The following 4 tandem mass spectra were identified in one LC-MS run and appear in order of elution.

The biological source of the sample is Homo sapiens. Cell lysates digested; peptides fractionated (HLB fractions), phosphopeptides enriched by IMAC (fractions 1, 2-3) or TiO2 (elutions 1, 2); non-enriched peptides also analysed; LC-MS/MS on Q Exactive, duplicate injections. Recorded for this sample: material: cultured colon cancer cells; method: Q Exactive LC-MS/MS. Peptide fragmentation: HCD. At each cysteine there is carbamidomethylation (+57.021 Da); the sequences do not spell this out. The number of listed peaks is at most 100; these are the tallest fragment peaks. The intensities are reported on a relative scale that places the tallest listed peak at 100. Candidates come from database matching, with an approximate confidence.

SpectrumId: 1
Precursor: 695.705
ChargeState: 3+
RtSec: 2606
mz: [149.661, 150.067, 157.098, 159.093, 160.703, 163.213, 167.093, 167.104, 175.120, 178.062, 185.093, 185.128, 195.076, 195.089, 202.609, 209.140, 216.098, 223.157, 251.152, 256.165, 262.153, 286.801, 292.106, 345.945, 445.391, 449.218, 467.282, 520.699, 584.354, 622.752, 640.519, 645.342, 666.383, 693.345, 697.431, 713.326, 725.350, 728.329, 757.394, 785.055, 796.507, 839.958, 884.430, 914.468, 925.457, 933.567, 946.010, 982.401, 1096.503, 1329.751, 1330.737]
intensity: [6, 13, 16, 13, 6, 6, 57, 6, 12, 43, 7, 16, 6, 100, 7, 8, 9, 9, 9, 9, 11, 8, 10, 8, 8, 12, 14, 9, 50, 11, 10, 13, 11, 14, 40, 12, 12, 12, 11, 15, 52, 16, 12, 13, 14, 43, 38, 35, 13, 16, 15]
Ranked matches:
1) GHPDVHIMQHHVLPIQAR - 90%
Chemical formula: C92H145N31O23S
Fragment annotation: 195.089 is b(2), 167.093 is a(2), 796.507 is y(7), 584.354 is y(5), 933.567 is y(8), 697.431 is y(6), 946.010 is y(16) 2+, 693.345 is internal PDVHIM, 467.282 is y(8) 2+, 175.120 is y(1), 449.218 is internal HPDV, 251.152 is internal HI, 223.157 is internal HI-CO

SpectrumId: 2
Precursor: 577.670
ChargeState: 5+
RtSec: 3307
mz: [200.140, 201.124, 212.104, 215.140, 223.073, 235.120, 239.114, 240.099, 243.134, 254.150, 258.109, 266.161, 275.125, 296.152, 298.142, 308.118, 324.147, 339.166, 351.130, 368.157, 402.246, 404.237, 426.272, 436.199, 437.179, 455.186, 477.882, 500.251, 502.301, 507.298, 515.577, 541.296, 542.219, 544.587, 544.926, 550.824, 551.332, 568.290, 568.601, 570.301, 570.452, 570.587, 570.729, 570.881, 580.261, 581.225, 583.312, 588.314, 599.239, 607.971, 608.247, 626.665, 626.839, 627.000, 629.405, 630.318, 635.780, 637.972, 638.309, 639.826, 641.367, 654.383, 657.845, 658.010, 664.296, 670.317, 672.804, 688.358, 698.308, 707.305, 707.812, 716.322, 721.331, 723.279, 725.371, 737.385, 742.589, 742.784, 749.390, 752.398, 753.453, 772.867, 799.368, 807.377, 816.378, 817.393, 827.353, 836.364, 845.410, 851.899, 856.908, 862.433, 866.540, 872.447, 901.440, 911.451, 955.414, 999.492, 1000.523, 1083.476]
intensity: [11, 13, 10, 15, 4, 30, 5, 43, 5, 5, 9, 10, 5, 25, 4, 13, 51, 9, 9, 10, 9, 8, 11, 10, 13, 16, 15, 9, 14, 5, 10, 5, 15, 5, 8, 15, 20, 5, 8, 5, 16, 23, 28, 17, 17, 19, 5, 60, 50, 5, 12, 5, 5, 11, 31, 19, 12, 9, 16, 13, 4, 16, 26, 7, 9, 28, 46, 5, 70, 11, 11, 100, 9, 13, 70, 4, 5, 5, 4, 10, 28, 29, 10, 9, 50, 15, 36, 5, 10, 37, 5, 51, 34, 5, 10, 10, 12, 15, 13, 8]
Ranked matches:
1) HWMSGVEQQVASLSGQCHHHGENLR - 99%
Chemical formula: C120H182N42O38S2
Fragment annotation: 716.322 is y(12) 2+, 725.371 is y(6), 698.308 is b(6), 588.314 is y(5), 862.433 is y(7), 324.147 is b(2), 599.239 is b(5), 816.378 is y(14) 2+, 672.804 is y(11) 2+, 240.099 is internal EQ-H2O, 851.899 is y(15) 2+, 827.353 is b(7), 772.867 is y(13) 2+, 670.317 is a(6), 296.152 is a(2), 581.225 is b(5)-H2O, 580.261 is y(9) 2+, 455.186 is b(3), 477.882 is y(12) 3+, 999.492 is y(8), 542.219 is b(4), 437.179 is b(3)-H2O, 201.124 is internal SL, 635.780 is y(10)-NH3 2+, 955.414 is b(8), 707.812 is y(12)-NH3 2+, 707.305 is y(12)-H2O 2+, 799.368 is b(15) 2+, 845.410 is y(7)-NH3, 901.440 is y(16) 2+, 515.577 is y(13) 3+, 500.251 is y(8) 2+, 807.377 is y(14)-H2O 2+, 258.109 is internal EQ, 402.246 is y(3), 664.296 is y(11)-NH3 2+, 1083.476 is b(9), 544.926 is y(14) 3+ 13C, 570.301 is y(5)-H2O, 544.587 is y(14) 3+, 275.125 is internal HH

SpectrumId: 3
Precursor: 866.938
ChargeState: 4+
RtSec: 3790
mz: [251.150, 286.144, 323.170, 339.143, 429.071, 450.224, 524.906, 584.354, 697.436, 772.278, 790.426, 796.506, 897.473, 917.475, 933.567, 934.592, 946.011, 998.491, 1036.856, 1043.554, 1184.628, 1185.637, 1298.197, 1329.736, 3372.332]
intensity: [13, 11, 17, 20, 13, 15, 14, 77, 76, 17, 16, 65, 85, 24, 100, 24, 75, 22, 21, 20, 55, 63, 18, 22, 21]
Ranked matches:
1) AGGGGGPTYGPPQPWGHPDVHIMQHHVLPIQAR - 90%
Chemical formula: C156H230N48O41S
Fragment annotation: 933.567 is y(8), 897.473 is y(15) 2+, 584.354 is y(5), 697.436 is y(6), 946.011 is y(16) 2+, 796.506 is y(7), 1184.628 is y(20) 2+, 1329.736 is y(11), 1036.856 is y(27) 3+, 339.143 is b(6)-H2O, 323.170 is internal PPQ, 790.426 is y(13) 2+, 251.150 is internal HI

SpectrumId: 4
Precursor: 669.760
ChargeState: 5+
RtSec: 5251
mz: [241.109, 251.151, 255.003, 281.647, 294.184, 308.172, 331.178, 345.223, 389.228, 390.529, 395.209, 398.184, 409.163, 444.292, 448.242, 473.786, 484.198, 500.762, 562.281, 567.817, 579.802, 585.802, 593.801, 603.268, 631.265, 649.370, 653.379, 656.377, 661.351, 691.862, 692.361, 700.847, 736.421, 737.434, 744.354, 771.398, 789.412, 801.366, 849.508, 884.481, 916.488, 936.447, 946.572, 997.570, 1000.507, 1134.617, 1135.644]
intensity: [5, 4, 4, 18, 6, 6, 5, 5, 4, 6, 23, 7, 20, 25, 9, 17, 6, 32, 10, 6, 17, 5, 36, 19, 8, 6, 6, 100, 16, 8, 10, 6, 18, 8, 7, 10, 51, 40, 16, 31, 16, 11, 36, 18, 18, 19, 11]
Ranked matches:
1) GRPHNVQPNWITLGNQLDGIHLLDPDVVAR - 90%
Chemical formula: C148H234N46O43
Fragment annotation: 656.377 is y(6), 789.412 is b(7), 593.801 is b(10) 2+, 500.762 is b(9) 2+, 884.481 is y(8), 444.292 is y(4), 395.209 is b(7) 2+, 1134.617 is y(10), 997.570 is y(9), 1000.507 is b(9), 281.647 is b(5) 2+, 916.488 is y(17) 2+, 661.351 is b(6), 562.281 is b(5), 692.361 is b(12)-H2O 2+ 13C, 771.398 is y(7), 448.242 is b(4), 691.862 is b(12)-H2O 2+, 398.184 is internal PNW, 567.817 is y(10) 2+, 308.172 is internal GIH, 331.178 is b(6) 2+, 345.223 is y(3), 251.151 is internal IH